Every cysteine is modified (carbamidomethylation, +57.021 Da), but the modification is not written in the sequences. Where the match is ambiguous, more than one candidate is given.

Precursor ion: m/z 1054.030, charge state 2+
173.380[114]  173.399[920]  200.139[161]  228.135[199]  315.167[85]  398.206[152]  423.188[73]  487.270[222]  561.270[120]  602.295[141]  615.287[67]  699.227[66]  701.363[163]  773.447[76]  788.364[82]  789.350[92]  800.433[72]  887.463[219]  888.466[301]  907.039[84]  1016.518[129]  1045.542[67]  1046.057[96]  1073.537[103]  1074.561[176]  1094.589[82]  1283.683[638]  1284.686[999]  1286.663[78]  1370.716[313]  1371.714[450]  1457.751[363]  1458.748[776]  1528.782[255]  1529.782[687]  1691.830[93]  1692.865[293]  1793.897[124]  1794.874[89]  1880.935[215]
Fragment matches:
mz,ion
487.27,y4
602.30,y5
701.36,y6
800.43,y7
887.46,y8
1073.54,y9
1283.68,y11
1370.72,y12
1457.75,y13
1528.78,y14
228.14,b2
315.17,b3
398.21,b4-H2O
561.27,b5-H2O
200.14,a2
423.19,internal STYA
1284.69,y11 iso1
1371.71,y12 iso1
Candidate sequences: {"NLSTYASSPIWSVVDGPWK": "99%"}
PTMs: none | Formula: C98H143N23O29 | Monoisotopic mass: 2106.0422 Da | Explained intensity: 50% | Bond coverage: 12 of 18 | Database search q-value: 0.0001 | Neutral mass: 2106.045 Da | Order not shown by the fragments: N1-L2, T4-Y5, P9-I10, G16-K19

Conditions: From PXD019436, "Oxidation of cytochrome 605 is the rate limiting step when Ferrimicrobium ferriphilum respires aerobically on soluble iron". Material from Ferrimicrobium acidiphilum DSM 19497 was analysed. The sample: run type: fraction series; strain: DSM 19497; material: cells; fraction: basic reverse phase fraction 04. The protease here was trypsin. How were the spectra acquired? On Orbitrap Fusion, using HCD.